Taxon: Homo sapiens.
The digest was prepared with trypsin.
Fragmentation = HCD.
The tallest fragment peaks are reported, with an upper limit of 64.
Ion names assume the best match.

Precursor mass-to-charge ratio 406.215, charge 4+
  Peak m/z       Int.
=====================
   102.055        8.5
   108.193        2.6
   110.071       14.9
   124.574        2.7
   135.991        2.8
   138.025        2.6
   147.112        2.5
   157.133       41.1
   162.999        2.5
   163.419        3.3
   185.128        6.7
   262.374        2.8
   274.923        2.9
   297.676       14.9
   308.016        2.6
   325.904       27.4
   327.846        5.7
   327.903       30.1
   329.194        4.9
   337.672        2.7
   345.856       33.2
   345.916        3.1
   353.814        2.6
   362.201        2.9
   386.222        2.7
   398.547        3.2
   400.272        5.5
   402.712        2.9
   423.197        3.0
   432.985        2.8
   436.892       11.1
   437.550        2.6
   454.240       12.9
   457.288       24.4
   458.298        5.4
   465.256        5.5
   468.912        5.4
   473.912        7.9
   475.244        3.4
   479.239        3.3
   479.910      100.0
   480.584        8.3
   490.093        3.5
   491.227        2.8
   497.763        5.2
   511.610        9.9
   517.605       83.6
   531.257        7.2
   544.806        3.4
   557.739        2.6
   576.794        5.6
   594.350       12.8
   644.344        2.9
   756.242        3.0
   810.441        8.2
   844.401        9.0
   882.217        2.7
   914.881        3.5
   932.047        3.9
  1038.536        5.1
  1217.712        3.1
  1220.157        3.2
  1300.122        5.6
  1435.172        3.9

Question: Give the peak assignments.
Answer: 147.112 is y1 | 400.272 is y3 | 457.288 is y4 | 594.350 is y5 | 297.676 is y5^2 | 362.201 is y6^2 | 454.240 is y8^2 | 497.763 is y9^2 | 576.794 is y11^2 | 436.892 is y12^3 | 479.910 is y13^3 | 517.605 is y14^3 | 185.128 is b2 | 157.133 is a2 | 102.055 is imm(E) | 110.071 is imm(H)

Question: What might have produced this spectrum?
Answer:
  ALERASSPSEHGPRK 99%

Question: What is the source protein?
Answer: Three-prime repair exonuclease 1 (TREX1, Q9NSU2), residues 161 to 175.